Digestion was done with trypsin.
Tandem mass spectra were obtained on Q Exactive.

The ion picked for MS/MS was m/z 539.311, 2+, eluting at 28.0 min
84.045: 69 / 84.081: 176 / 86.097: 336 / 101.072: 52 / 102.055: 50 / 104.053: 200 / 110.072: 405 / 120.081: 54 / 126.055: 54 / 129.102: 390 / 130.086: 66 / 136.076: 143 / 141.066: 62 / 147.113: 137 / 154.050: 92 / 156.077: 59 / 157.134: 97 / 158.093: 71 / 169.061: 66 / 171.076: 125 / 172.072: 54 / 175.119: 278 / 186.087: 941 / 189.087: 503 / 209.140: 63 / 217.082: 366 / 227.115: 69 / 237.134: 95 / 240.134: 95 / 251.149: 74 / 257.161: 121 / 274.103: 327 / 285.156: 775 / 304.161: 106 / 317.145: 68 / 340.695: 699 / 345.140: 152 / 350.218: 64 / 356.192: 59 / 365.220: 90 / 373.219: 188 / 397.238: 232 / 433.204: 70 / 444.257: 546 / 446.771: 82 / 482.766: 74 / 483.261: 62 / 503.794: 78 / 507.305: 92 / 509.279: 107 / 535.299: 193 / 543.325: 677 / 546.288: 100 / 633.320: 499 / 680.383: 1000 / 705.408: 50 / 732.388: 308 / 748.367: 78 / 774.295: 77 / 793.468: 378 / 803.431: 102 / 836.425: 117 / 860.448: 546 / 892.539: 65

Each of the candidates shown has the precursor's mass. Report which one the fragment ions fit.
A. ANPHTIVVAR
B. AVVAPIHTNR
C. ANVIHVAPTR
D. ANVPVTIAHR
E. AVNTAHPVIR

The answer is ANVIHVAPTR, option C.

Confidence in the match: 99%
Peak annotations: Imm-L/I = 86.097 | Imm-H = 110.072 | a2 = 158.093 | b2-NH3 = 169.061 | y1 = 175.119 | b2 = 186.087 | int HV-CO = 209.140 | int HV = 237.134 | int IH = 251.149 | a3 = 257.161 | b3 = 285.156 | y6++ = 340.695 | int VIH = 350.218 | y3-NH3 = 356.192 | y3 = 373.219 | y7++ = 397.238 | y4 = 444.257 | y8++ = 446.771 | y9++ = 503.794 | a5 = 507.305 | b5 = 535.299 | y5 = 543.325 | y6 = 680.383 | b7 = 705.408 | y7 = 793.468 | y8 = 892.539
Probably mixed in: SEGAVSIEER/2 at m/z 538.76, with b2 = 217.082 | b3 = 274.103 | y2 = 304.161 | b4 = 345.140 | y3 = 433.204 | y4 = 546.288 | y5 = 633.320 | y6 = 732.388 | y7 = 803.431 | y8 = 860.448